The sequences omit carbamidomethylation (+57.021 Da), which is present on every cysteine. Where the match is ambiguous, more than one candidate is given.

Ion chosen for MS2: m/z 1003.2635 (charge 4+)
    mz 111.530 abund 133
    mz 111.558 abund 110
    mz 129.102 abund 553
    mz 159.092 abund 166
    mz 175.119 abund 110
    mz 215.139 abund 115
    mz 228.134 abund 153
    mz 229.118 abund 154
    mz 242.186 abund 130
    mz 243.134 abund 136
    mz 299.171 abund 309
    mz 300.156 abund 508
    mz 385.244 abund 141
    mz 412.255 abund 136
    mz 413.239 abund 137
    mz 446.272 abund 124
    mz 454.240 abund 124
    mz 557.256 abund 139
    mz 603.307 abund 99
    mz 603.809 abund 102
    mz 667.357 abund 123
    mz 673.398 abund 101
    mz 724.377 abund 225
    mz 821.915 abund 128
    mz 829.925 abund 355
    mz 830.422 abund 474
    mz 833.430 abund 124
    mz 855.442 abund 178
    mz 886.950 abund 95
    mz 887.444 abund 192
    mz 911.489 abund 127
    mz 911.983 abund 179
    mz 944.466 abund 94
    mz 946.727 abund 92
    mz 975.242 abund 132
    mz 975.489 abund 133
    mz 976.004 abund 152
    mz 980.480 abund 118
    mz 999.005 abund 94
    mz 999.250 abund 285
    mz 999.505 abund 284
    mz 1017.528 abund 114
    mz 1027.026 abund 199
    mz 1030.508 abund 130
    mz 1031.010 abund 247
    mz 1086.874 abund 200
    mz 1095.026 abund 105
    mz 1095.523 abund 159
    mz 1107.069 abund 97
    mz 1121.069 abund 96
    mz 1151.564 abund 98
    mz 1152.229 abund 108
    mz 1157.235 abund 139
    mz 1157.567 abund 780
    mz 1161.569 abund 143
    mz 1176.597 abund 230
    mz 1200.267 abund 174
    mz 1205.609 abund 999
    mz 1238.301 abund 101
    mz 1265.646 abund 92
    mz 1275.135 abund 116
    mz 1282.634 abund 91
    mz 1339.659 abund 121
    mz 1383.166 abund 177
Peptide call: LN(deam)ALKPDNRIESEGGLIETWNPNNKPFQCAGVALSR (45%); or LNALKPDN(deam)RIESEGGLIETWNPNNKPFQCAGVALSR (30%)
Peak labels, taking the likeliest candidate: {"immonium W": 159.092, "y1": 175.119, "int GGL": 228.134, "b2": 229.118, "int AGVA": 299.171, "b3": 300.156, "a4": 385.244, "b4": 413.239, "y4": 446.272, "int PNNK": 454.240, "y11^2+": 603.307, "y11^2+ isotope": 603.809, "y12^2+": 667.357, "y7": 673.398, "y13^2+": 724.377, "y15^2+": 829.925, "y15^2+ isotope": 830.422, "y8": 833.430, "y16^2+": 886.950, "y16^2+ isotope": 887.444, "b17^2+": 911.489, "b17^2+ isotope": 911.983, "y9-17": 944.466, "b18^2+": 976.004, "precursor-17^4+": 999.005, "precursor-17^4+ isotope": 999.250, "precursor-17^4+ 2nd isotope": 999.505, "b19-18^2+": 1017.528, "y18^2+": 1030.508, "y18^2+ isotope": 1031.010, "y19^2+": 1095.026, "y19^2+ isotope": 1095.523, "y20^2+": 1151.564, "y31^3+": 1157.235, "b21^2+": 1176.597, "y11": 1205.609}

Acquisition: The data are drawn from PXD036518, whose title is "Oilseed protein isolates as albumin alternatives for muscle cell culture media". Alkaline extraction (pH 12.5), acid precipitation (pH 4.5), resolubilization at pH 7.2, 3 kDa ultrafiltration; DTT/IAA, S-trap trypsin digestion; nanoLC C18 100-min gradient, Orbitrap Exploris 480 DDA. The sample: organism: Glycine max; material: soybean protein isolate; extract: alkaline extraction, acid precipitation, soluble at pH 7.2, ultrafiltration 3 kDa. Digestion enzyme: trypsin. Setup: Orbitrap Exploris 480, HCD.